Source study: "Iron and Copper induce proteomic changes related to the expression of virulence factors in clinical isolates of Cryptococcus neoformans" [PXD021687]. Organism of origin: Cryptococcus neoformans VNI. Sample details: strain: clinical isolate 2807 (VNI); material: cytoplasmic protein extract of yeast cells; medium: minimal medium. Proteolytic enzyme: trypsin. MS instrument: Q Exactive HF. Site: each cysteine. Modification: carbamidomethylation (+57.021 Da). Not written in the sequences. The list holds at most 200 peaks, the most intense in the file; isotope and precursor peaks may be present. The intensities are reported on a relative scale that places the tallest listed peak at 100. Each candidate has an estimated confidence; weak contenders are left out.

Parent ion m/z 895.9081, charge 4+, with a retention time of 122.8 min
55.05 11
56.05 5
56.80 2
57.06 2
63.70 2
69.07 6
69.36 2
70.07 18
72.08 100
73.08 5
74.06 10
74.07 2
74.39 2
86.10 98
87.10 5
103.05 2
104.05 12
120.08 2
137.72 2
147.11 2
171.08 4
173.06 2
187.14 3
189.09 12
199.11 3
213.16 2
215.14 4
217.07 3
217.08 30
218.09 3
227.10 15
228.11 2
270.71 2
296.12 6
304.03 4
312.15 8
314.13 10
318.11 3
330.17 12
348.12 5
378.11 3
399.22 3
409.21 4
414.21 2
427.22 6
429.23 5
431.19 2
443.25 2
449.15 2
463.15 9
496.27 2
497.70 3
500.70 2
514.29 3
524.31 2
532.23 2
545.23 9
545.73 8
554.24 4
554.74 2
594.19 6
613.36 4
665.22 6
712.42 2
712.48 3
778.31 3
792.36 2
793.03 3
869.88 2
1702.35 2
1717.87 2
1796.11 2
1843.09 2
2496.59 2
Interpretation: TDMDMALDTIVPESLPWEHTDEGPDDSVSHLK [strong, 90%]
PTMs: none
Share of listed intensity explained: 77%
Peak identities: imm P = 70.07, imm V = 72.08, imm V M+1 = 73.08, y1++ = 74.06, imm L/I = 86.10, imm L/I M+1 = 87.10, imm M = 104.05, y1 = 147.11, int(TI-CO) = 187.14, a2 = 189.09, int(PE-CO) = 199.11, int(IV) = 213.16, int(TI) = 215.14, b2 = 217.08, b2 M+1 = 218.09, int(PE) = 227.10, int(PE) M+1 = 228.11, int(PES-H2O) = 296.12, int(LDT-H2O) = 312.15, int(PES) = 314.13, int(DMA) = 318.11, int(LDT) = 330.17, b3 = 348.12, int(MDM) = 378.11, int(PESL) = 427.22, int(DTIV) = 429.23, int(DMAL) = 431.19, int(LDTI) = 443.25, int(MDMA) = 449.15, b4 = 463.15, int(WEHT) = 554.24, b5 = 594.19, b6 = 665.22, b7 = 778.31, y21+++ = 792.36